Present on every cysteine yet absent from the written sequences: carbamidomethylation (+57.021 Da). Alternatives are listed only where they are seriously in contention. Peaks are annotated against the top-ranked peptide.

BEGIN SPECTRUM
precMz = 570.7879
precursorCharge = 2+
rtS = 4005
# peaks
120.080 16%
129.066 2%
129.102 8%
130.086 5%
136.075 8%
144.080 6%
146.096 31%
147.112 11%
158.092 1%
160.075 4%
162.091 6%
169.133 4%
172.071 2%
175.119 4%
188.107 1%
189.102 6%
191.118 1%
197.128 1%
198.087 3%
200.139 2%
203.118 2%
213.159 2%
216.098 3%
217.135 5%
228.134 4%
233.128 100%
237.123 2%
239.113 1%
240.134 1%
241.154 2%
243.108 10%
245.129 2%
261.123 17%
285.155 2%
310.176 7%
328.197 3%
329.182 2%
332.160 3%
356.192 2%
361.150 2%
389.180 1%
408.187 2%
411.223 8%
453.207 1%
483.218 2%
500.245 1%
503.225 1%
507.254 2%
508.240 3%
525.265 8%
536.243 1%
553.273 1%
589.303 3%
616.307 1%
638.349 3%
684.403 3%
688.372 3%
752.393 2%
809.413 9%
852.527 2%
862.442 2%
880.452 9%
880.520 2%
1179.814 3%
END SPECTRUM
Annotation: y1 at 147.112 | y2 at 310.176 | y3 at 411.223 | y4 at 525.265 | y5 at 638.349 | y6 at 752.393 | y7 at 809.413 | y8 at 880.452 | b2 at 261.123 | b3 at 332.160 | b4 at 389.180 | b5 at 503.225 | b6 at 616.307 | y1-18 at 129.102 | y1-17 at 130.086 | y4-18 at 507.254 | y4-17 at 508.240 | y8-18 at 862.442 | a2 at 233.128 | internal AG at 129.066 | internal GN at 172.071 | internal NT-18 at 198.087 | internal NL-28 at 200.139 | internal NT at 216.098 | internal NL at 228.134 | internal AGN at 243.108 | internal GNL at 285.155 | internal LNT at 329.182 | internal AGNL at 356.192 | Imm-F at 120.080 | Imm-Y at 136.075
ID: (+26)-SFAGNLNTYK 85%; alternatively other 15%
Mods: an acetaldehyde adduct on the N-terminus | Explained intensity: 70% | Backbone bonds with an ion: 8 of 9 | From protein: ATP-dependent 6-phosphofructokinase, platelet type (PFKP, Q01813) | Location: 386-395 | Protein's organism: Homo sapiens

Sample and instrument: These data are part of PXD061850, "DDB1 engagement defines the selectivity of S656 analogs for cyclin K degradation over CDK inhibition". Biological source: Homo sapiens. Experimental condition: strain: OCI-AML5; material: cells. The proteins had been digested by trypsin. Instrument: Q Exactive HF, HCD.